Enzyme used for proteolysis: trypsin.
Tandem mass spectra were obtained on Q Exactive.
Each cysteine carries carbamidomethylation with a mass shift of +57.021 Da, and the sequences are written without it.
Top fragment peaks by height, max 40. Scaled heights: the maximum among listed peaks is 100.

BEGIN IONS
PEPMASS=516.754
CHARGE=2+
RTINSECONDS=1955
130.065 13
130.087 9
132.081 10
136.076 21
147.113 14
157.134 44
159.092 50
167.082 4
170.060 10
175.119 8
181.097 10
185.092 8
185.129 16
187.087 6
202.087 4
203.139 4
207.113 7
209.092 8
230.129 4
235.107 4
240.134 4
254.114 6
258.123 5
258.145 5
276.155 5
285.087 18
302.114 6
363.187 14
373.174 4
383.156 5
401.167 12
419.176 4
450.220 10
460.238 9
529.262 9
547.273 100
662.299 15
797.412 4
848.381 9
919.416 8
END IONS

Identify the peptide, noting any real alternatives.
LAWDPSSEK - 99%

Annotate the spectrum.
130.087 [y1-NH3], 147.113 [y1], 157.134 [a2], 159.092 [imm W], 167.082 [internal PS-H2O], 185.092 [internal PS], 185.129 [b2], 230.129 [internal AW-CO], 258.123 [internal AW], 258.145 [y2-H2O], 276.155 [y2], 302.114 [internal WD], 363.187 [y3], 401.167 [internal PSSE], 450.220 [y4], 529.262 [y5-H2O], 547.273 [y5], 662.299 [y6], 848.381 [y7], 919.416 [y8]

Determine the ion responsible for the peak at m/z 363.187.
m/z 363.187 = y3; the last 3 residues (SEK), charge 1+.

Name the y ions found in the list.
y1, y2, y3, y4, y5, y6, y7 and y8.

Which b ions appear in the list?
b2.

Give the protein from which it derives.
Collagen alpha-1(XIV) chain (COL14A1, A0A9L0RD15), residues 553 to 561.